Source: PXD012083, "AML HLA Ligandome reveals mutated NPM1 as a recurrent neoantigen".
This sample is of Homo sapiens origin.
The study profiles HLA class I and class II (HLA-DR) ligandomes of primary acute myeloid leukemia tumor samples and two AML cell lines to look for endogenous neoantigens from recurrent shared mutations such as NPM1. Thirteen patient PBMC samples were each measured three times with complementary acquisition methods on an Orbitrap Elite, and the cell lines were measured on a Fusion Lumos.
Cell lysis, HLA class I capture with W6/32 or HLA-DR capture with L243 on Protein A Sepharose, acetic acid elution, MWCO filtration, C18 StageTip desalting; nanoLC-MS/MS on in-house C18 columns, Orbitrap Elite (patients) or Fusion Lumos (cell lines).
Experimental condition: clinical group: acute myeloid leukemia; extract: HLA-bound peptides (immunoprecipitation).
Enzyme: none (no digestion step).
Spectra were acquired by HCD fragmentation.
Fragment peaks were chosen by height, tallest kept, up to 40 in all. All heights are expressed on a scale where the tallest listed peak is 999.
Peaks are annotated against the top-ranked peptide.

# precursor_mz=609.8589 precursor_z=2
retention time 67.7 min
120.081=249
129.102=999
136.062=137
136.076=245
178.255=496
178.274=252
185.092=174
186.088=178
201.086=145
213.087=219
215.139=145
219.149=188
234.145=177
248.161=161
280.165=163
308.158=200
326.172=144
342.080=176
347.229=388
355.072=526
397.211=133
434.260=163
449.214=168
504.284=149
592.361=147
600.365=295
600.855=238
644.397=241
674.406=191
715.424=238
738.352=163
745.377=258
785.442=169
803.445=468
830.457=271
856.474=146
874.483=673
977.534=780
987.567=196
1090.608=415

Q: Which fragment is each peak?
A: {"120.081": "imm. F", "129.102": "y1-H2O", "234.145": "y2", "347.229": "y3", "434.260": "y4", "504.284": "b4", "600.855": "prec-H2O(2+)", "644.397": "y6", "715.424": "y7", "785.442": "b7", "830.457": "y8", "977.534": "y9", "1090.608": "y10"}

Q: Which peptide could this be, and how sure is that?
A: KLFDAPLSISK
Confidence: firm

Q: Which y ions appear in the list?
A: y2, y3, y4, y6, y7, y8, y9 and y10.

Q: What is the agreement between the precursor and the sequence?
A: The expected m/z is 609.8583, making the error +1.0 ppm.

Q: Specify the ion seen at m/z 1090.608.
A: For m/z 1090.608, the assignment is y10: the last 10 residues (LFDAPLSISK), charge 1+.

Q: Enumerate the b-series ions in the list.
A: b4 and b7.